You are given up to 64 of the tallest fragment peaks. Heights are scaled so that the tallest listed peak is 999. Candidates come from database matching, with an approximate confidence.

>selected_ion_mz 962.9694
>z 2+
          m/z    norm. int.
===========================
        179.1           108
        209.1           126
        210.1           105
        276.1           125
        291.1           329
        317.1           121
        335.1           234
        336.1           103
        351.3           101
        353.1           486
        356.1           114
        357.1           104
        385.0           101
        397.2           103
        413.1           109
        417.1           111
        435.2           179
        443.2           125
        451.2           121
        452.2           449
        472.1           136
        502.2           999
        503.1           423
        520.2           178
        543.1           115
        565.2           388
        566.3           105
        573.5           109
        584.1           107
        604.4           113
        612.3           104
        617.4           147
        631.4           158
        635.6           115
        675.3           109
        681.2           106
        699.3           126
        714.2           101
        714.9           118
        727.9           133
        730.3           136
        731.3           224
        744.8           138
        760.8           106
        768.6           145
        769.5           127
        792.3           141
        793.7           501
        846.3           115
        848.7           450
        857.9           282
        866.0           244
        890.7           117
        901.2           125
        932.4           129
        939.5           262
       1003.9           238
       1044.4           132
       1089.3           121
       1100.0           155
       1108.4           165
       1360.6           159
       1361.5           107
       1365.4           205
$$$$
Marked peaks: 276.1 = y2, 502.2 = y4, 617.4 = y5, 730.3 = y6, 1360.6 = y12, 353.1 = b3, 452.2 = b4, 565.2 = b5, 335.1 = b3-18, 435.2 = b4-17, 503.1 = y4 M+1, 566.3 = b5 M+1, 1361.5 = y12 M+1
Likeliest peptide: NTHVIMGEVVDIDPEEK
Match confidence: 0.99
Molecular formula: C82H133N21O30S
Precursor error: -0.3 ppm
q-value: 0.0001
Taxon: Trichodesmium erythraeum
Observed mass: 1923.924 Da
Residues the ladder does not order: N1-H3, M6-D11, P14-E15, E16-K17

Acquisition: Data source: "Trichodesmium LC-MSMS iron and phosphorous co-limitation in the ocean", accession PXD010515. Organism: Trichodesmium erythraeum IMS101. Conditions of this sample: strain: IMS101. The digesting enzyme was trypsin. The peptides were measured on Orbitrap Fusion. The fragment scans are low resolution (about ±0.5 m/z).